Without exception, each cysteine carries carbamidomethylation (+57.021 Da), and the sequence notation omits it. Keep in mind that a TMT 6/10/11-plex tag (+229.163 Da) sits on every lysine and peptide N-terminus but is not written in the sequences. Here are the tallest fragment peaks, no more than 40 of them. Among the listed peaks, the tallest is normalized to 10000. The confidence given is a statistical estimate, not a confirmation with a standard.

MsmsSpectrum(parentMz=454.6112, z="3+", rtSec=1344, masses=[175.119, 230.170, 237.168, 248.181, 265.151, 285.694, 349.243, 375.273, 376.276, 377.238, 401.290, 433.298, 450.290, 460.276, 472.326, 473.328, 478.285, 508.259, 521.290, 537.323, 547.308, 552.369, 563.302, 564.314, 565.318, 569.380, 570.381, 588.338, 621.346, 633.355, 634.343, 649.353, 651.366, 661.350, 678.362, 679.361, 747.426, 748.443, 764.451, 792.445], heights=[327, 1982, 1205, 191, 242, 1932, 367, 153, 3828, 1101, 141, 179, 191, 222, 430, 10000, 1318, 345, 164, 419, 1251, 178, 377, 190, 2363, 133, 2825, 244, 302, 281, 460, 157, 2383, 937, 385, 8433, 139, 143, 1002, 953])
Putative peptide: FTSNLPPK, probability 99%
Mods: only the fixed ones | Chemical formula: C58[13C]8H106N12[15N]2O16 | Mass error: -0.2 ppm | Cleavages seen: 7 of 7 | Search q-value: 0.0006 | Measured neutral mass: 1360.812 Da | Order not fixed by the main ion series: none
Fragment assignments: cleaved tag at 230.170; y(2)^2+ at 237.168; y(3)^2+ at 285.694; a(1) at 349.243; y(1) at 376.276; b(1) at 377.238; a(2) at 450.290; b(2)-18 at 460.276; y(2) at 473.328; b(2) at 478.285; a(3) at 537.323; b(3)-18 at 547.308; y(3)-18 at 552.369; b(3) at 565.318; y(3) at 570.381; a(4) at 651.366; b(4)-18 at 661.350; b(4) at 679.361; a(5) at 764.451; b(5) at 792.445

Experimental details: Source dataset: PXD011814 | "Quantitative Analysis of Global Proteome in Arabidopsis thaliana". Species: Arabidopsis thaliana. Sample conditions: material: seedling. Proteins were subjected to digestion with trypsin. The fragmentation method was HCD, and the measurements were made on Q Exactive.